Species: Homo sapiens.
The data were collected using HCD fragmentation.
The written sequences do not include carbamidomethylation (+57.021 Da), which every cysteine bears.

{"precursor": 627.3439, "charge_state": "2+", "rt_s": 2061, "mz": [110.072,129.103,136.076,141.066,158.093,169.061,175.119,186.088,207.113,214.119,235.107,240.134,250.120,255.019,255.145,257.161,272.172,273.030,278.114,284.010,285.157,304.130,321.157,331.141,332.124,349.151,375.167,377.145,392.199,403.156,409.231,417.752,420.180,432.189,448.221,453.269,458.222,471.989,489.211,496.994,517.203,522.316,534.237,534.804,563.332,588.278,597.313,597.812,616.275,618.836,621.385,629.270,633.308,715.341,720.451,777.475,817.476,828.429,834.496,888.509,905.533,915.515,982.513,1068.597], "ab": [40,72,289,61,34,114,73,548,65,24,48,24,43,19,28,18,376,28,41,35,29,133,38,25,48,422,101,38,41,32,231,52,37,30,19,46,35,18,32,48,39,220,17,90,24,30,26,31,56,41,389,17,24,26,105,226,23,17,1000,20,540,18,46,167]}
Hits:
- ANYAGGVVLHPR [0.99]
PTMs: none | Calculated mass: 1252.6677 Da | Bond coverage: 10 of 11 | Source protein: Disintegrin and metalloproteinase domain-containing protein 2 (ADAM2, Q99965) | Position in protein: 289-300 | Measured neutral mass: 1252.673 Da | Order not fixed by the main ion series: A1-N2
Peak annotations:
* 834.496 = y8
* 186.088 = b2
* 905.533 = y9
* 349.151 = b3
* 621.385 = y5
* 272.172 = y2
* 136.076 = Imm-Y
* 409.231 = y3
* 777.475 = y7
* 522.316 = y4
* 1068.597 = y10
* 169.061 = b2-NH3
* 720.451 = y6
* 534.804 = y10++
* 175.119 = y1
* 207.113 = internal YA-CO
* 616.275 = b7-NH3
* 417.752 = y8++
* 332.124 = b3-NH3
* 235.107 = internal YA
* 453.269 = y9++
* 982.513 = b10
* 250.120 = internal NY-CO
* 278.114 = internal NY
* 618.836 = precursor-NH3++
* 110.072 = Imm-H
* 517.203 = b6-NH3
* 321.157 = a3
* 158.093 = a2
* 285.157 = internal AGGV
* 255.145 = y2-NH3
* 715.341 = b8-NH3
* 331.141 = b3-H2O
* 214.119 = internal GGV
* 817.476 = y8-NH3
* 888.509 = y9-NH3
* 534.237 = b6
* 828.429 = b9-NH3